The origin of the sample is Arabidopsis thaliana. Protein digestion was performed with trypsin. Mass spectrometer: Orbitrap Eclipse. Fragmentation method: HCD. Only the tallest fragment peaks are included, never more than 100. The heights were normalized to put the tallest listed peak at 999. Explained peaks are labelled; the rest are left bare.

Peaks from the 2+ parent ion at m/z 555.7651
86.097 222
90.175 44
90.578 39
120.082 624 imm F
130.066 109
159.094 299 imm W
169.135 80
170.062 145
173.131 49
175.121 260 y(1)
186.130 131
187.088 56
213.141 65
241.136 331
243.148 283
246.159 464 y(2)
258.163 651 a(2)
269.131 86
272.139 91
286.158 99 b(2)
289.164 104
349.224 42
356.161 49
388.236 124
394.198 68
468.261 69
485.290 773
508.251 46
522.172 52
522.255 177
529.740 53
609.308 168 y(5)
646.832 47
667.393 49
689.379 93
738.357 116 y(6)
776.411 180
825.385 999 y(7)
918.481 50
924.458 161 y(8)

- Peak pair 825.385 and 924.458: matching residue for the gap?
  Measured gap 99.073 versus residue mass 99.068: a match to valine (V).

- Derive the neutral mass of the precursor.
  1109.516 Da, calculated as (m/z − 1.00728) × 2.

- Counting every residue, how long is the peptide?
  9 residues long.

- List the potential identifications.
  1) WVSETFDAR, 99%

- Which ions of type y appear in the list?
  y1, y2, y5, y6, y7 and y8.